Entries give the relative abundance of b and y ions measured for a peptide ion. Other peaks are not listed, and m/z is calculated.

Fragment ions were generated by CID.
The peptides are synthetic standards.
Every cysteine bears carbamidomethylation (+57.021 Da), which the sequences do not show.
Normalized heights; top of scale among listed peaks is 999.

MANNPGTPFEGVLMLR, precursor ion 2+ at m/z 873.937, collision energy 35
<288.20, 18> <y2>; <317.13, 17> <b3>; <419.24, 52> <y3>; <431.17, 133> <b4>; <528.22, 23> <b5>; <531.29, 10> <y9++>
<532.33, 147> <y4>; <585.24, 18> <b6>; <610.33, 9> <y11++>; <631.40, 23> <y5>; <658.86, 190> <y12++>; <686.29, 163> <b7>
<688.42, 148> <y6>; <715.88, 131> <y13++>; <772.90, 46> <y14++>; <783.35, 19> <b8>; <808.42, 30> <y15++>; <817.46, 95> <y7>
<930.41, 21> <b9>; <964.53, 19> <y8>; <1059.46, 28> <b10>; <1061.58, 999> <y9>; <1116.48, 6> <b11>; <1162.63, 85> <y10>
<1215.55, 41> <b12>; <1219.65, 80> <y11>; <1316.70, 561> <y12>; <1328.63, 29> <b13>; <1430.75, 25> <y13>; <1459.67, 27> <b14>
<1544.79, 5> <y14>; <1572.75, 27> <b15>

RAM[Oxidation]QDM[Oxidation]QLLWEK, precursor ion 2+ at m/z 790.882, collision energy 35
<228.15, 8> <b2>; <276.16, 154> <y2>; <375.18, 34> <b3>; <383.15, 29> <b6++>; <447.18, 34> <b7++>; <462.23, 671> <y3>
<482.25, 14> <y7++>; <503.73, 270> <b8++>; <560.27, 147> <b9++>; <575.32, 367> <y4>; <618.27, 808> <b5>; <653.31, 377> <b10++>
<677.31, 103> <y10++>; <688.40, 179> <y5>; <717.83, 225> <b11++>; <765.30, 91> <b6>; <816.46, 46> <y6>; <893.36, 132> <b7>
<963.50, 640> <y7>; <1006.44, 374> <b8>; <1078.52, 31> <y8>; <1119.53, 999> <b9>; <1206.58, 11> <y9>; <1305.61, 495> <b10>
<1353.62, 21> <y10>; <1424.65, 11> <y11>; <1434.65, 273> <b11>

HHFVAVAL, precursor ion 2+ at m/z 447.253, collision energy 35
<132.10, 31> <y1>; <203.14, 206> <y2>; <261.13, 1> <b4++>; <275.13, 9> <b2>; <296.65, 7> <b5++>; <302.21, 24> <y3>
<346.19, 195> <b6++>; <373.24, 25> <y4>; <381.71, 999> <b7++>; <422.19, 4> <b3>; <472.31, 3> <y5>; <521.26, 38> <b4>
<592.30, 76> <b5>; <619.38, 5> <y6>; <691.37, 418> <b6>; <756.44, 1> <y7>; <762.40, 167> <b7>

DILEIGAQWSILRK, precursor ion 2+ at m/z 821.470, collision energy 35
<229.12, 4> <b2>; <303.21, 50> <y2>; <342.20, 117> <b3>; <416.30, 75> <y3>; <471.24, 269> <b4>; <501.30, 19> <y8++>
<529.38, 126> <y4>; <529.81, 126> <y9++>; <584.33, 64> <b5>; <586.35, 252> <y10++>; <616.41, 225> <y5>; <641.35, 85> <b6>
<650.87, 209> <y11++>; <707.41, 520> <y12++>; <712.39, 99> <b7>; <748.42, 84> <b13++>; <763.96, 435> <y13++>; <802.49, 324> <y6>
<840.45, 27> <b8>; <930.55, 322> <y7>; <1001.59, 197> <y8>; <1026.53, 99> <b9>; <1058.61, 999> <y9>; <1113.56, 39> <b10>
<1171.69, 352> <y10>; <1226.64, 18> <b11>; <1300.74, 146> <y11>; <1339.73, 17> <b12>; <1413.82, 43> <y12>; <1495.83, 60> <b13>
<1526.91, 1> <y13>

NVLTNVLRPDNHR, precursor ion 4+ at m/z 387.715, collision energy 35
<156.59, 4> <y2++>; <175.12, 26> <y1>; <181.09, 1> <y4+++>; <214.12, 105> <b2>; <265.47, 3> <y6+++>; <271.13, 3> <y4++>
<303.17, 6> <y7+++>; <312.18, 3> <y2>; <319.65, 3> <y5++>; <327.20, 14> <b3>; <336.19, 14> <y8+++>; <374.20, 20> <y9+++>
<397.70, 6> <y6++>; <407.89, 62> <y10+++>; <426.22, 4> <y3>; <428.25, 14> <b4>; <445.58, 999> <y11+++>; <454.25, 57> <y7++>
<478.60, 12> <y12+++>; <503.78, 18> <y8++>; <504.30, 3> <b9++>; <541.25, 3> <y4>; <542.29, 6> <b5>; <560.80, 82> <y9++>
<561.82, 22> <b10++>; <611.33, 16> <y10++>; <638.30, 4> <y5>; <641.36, 1> <b6>; <687.37, 1> <b12++>; <717.40, 1> <y12++>
<754.45, 1> <b7>; <910.55, 2> <b8>

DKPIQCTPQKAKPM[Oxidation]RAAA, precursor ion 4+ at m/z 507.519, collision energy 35
<161.09, 1> <y2>; <171.09, 1> <b3++>; <232.13, 1> <y3>; <244.13, 50> <b2>; <254.14, 2> <y7+++>; <268.14, 1> <y5++>
<291.67, 6> <b5++>; <316.66, 14> <y6++>; <341.18, 4> <b3>; <363.21, 2> <y10+++>; <371.68, 7> <b6++>; <380.71, 3> <y7++>
<388.23, 3> <y4>; <395.56, 51> <y11+++>; <399.54, 5> <b10+++>; <416.23, 8> <y8++>; <422.21, 8> <b7++>; <423.22, 4> <b11+++>
<429.24, 13> <y12+++>; <454.27, 15> <b4>; <465.92, 8> <b12+++>; <482.58, 39> <y13+++>; <498.27, 59> <b13+++>; <525.27, 23> <y14+++>
<535.27, 8> <y5>; <544.31, 6> <y10++>; <547.28, 4> <b14+++>; <582.32, 13> <b5>; <595.32, 999> <y16+++>; <598.81, 5> <b10++>
<599.32, 6> <b15+++>; <632.32, 52> <y6>; <634.33, 14> <b11++>; <643.36, 31> <y12++>; <646.67, 37> <b17+++>; <698.37, 9> <b12++>
<723.37, 68> <y13++>; <742.36, 5> <b6>; <746.90, 8> <b13++>; <760.41, 5> <y7>; <787.40, 108> <y14++>; <820.42, 1> <b14++>
<831.45, 6> <y8>; <843.40, 12> <b7>; <843.94, 12> <y15++>; <898.47, 1> <b15++>; <940.46, 1> <b8>; <956.52, 1> <y17++>
<959.55, 1> <y9>; <969.51, 1> <b17++>; <1068.51, 1> <b9>; <1087.60, 1> <y10>; <1184.66, 1> <y11>; <1267.65, 1> <b11>
<1285.70, 1> <y12>

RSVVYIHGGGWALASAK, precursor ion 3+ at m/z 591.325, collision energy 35
<172.11, 4> <b3++>; <218.15, 53> <y2>; <221.64, 8> <b4++>; <244.14, 24> <b2>; <245.16, 26> <y5++>; <280.67, 10> <y6++>
<303.17, 9> <b5++>; <305.18, 74> <y3>; <343.21, 29> <b3>; <376.22, 54> <y4>; <402.22, 9> <y8++>; <428.25, 672> <b7++>
<430.73, 69> <y9++>; <442.28, 73> <b4>; <456.76, 288> <b8++>; <459.25, 73> <y10++>; <485.27, 186> <b9++>; <489.30, 49> <y5>
<513.78, 250> <b10++>; <527.78, 738> <y11++>; <560.34, 130> <y6>; <605.34, 237> <b5>; <606.82, 130> <b11++>; <642.34, 312> <b12++>
<665.85, 57> <y13++>; <698.88, 159> <b13++>; <715.38, 75> <y14++>; <718.42, 999> <b6>; <734.40, 234> <b14++>; <746.42, 79> <y7>
<777.91, 324> <b15++>; <803.44, 92> <y8>; <808.43, 185> <y16++>; <813.43, 273> <b16++>; <855.48, 37> <b7>; <860.46, 213> <y9>
<912.51, 7> <b8>; <917.48, 865> <y10>; <969.53, 27> <b9>; <1054.54, 87> <y11>; <1167.63, 5> <y12>; <1212.63, 5> <b11>
<1467.79, 1> <b14>

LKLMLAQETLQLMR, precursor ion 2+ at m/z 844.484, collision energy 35
<242.19, 30> <b2>; <306.16, 73> <y2>; <355.27, 97> <b3>; <399.75, 7> <b7++>; <419.24, 145> <y3>; <464.27, 9> <b8++>
<486.31, 169> <b4>; <509.77, 19> <y8++>; <514.79, 142> <b9++>; <545.29, 14> <y9++>; <547.30, 277> <y4>; <571.34, 45> <b10++>
<599.39, 250> <b5>; <601.83, 30> <y10++>; <635.37, 14> <b11++>; <660.39, 212> <y5>; <667.35, 46> <y11++>; <670.43, 286> <b6>
<691.91, 36> <b12++>; <757.43, 47> <b13++>; <761.43, 355> <y6>; <787.94, 127> <y13++>; <798.49, 249> <b7>; <890.48, 432> <y7>
<927.53, 186> <b8>; <1018.53, 696> <y8>; <1028.58, 109> <b9>; <1089.57, 999> <y9>; <1141.66, 189> <b10>; <1202.66, 577> <y10>
<1269.72, 183> <b11>; <1333.70, 353> <y11>; <1382.81, 126> <b12>; <1446.78, 377> <y12>; <1513.85, 152> <b13>

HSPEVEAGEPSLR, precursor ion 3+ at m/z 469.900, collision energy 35
<161.58, 2> <b3++>; <175.12, 129> <y1>; <188.12, 8> <y3++>; <225.10, 9> <b2>; <226.10, 14> <b4++>; <236.65, 353> <y4++>
<275.63, 61> <b5++>; <288.20, 38> <y2>; <301.17, 44> <y5++>; <322.15, 7> <b3>; <329.68, 31> <y6++>; <340.16, 229> <b6++>
<365.20, 280> <y7++>; <375.67, 999> <b7++>; <404.19, 599> <b8++>; <429.72, 131> <y8++>; <451.19, 267> <b4>; <472.29, 3> <y4>
<479.25, 7> <y9++>; <550.26, 241> <b5>; <560.75, 26> <b11++>; <592.30, 18> <y11++>; <601.33, 202> <y5>; <617.29, 31> <b12++>
<635.82, 7> <y12++>; <658.35, 579> <y6>; <679.30, 502> <b6>; <729.39, 159> <y7>; <750.34, 337> <b7>; <807.36, 169> <b8>
<858.43, 12> <y8>; <936.41, 122> <b9>; <1033.46, 1> <b10>